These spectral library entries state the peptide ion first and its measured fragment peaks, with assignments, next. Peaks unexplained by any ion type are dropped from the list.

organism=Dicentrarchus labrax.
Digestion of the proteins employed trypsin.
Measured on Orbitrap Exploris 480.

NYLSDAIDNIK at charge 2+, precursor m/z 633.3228
129.102	72	y1-H2O
130.086	16	y1-NH3
136.076	100	imm(Y)
147.113	28	y1
242.187	6	y2-H2O
250.119	92	a2
260.197	11	y2
278.114	31	b2
300.156	15	internal DAI
374.240	9	y3
387.185	6	internal LSDA
391.197	21	b3
415.181	8	internal DAID
471.253	7	y4-H2O
489.269	14	y4
602.358	7	y5
673.394	13	y6
788.419	12	y7
875.449	48	y8
988.532	35	y9
1151.602	5	y10
Confidence: very high

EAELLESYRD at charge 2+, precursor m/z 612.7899
136.076	40	imm(Y)
173.092	30	a2
183.076	32	b2-H2O
201.087	26	b2
312.119	28	b3-H2O
330.129	31	b3
425.201	10	b4-H2O
453.209	8	y3
540.242	49	y4
651.268	11	y5-H2O
669.283	100	y5
782.368	99	y6
895.451	43	y7
1024.494	26	y8
Confidence: very high

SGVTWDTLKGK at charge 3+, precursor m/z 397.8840
129.102	100	y1-H2O
130.086	14	y1-NH3
145.061	17	b2
147.113	21	y1
159.092	32	imm(W)
187.108	4	y2-NH3
204.134	9	y2
244.130	3	b3
332.230	9	y3
415.728	4	y7-NH3++
424.238	5	y7++
474.759	20	y8++
546.359	13	y5
661.388	42	y6
847.470	14	y7
948.519	9	y8
Confidence: very high

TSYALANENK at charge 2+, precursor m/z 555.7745
129.102	32	y1-H2O
130.086	5	y1-NH3
136.076	100	imm(Y)
147.113	9	y1
157.133	2	internal AL-CO
161.092	37	a2
171.077	5	b2-H2O
185.128	4	internal AL
186.088	3	internal AN
189.087	25	b2
207.113	14	internal YA-CO
223.108	9	internal SY-CO
235.108	12	internal YA
244.092	4	internal NE
244.128	3	y2-NH3
251.102	5	internal SY
261.156	17	y2
315.129	3	internal ANE
322.140	4	internal SYA
334.140	24	b3-H2O
348.193	3	internal YAL
352.151	10	b3
372.189	5	y3-H2O
373.173	2	y3-NH3
390.200	5	y3
395.194	3	a4
405.176	3	b4-H2O
423.185	6	b4
487.218	4	y4-NH3
504.242	15	y4
558.255	4	y5-NH3
575.279	32	y5
671.337	3	y6-NH3
688.363	41	y6
742.366	3	y7-NH3
759.400	48	y7
905.445	3	y8-NH3
922.463	25	y8
1009.494	6	y9
Confidence: very high